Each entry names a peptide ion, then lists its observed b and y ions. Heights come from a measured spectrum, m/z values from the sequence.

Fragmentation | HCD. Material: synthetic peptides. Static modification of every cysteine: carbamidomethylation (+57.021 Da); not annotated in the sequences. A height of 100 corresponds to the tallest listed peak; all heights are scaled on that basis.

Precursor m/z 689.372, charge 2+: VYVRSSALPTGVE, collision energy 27
148.060	24	y1
247.129	13	y2
263.139	5	b2
304.150	7	y3
405.198	3	y4
438.751	5	b8 2+
487.277	5	b9 2+
502.251	86	y5
518.309	3	b4
537.801	4	b10 2+
566.311	19	b11 2+
615.335	5	y6
615.846	7	b12 2+
692.373	2	b6
763.410	10	b7
876.494	100	b8
1016.537	2	y10
1074.594	10	b10
1115.605	3	y11
1131.616	28	b11
1230.684	4	b12

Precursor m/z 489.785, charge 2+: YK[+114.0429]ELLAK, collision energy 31
147.113	97	y1
218.150	66	y2
331.234	31	y3
406.208	18	b2
408.253	7	y6 2+
444.318	22	y4
535.251	16	b3
573.361	100	y5
648.335	20	b4
761.419	22	b5
815.499	45	y6
832.456	14	b6

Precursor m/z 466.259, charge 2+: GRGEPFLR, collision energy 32
175.119	100	y1
214.130	12	b2
249.127	7	b5 2+
266.666	6	y4 2+
271.151	4	b3
288.203	10	y2
322.661	4	b6 2+
379.203	3	b7 2+
400.194	48	b4
435.271	4	y3
437.748	4	y7 2+
497.247	9	b5
532.324	94	y4
644.315	69	b6
661.367	9	y5
718.388	77	y6
757.399	33	b7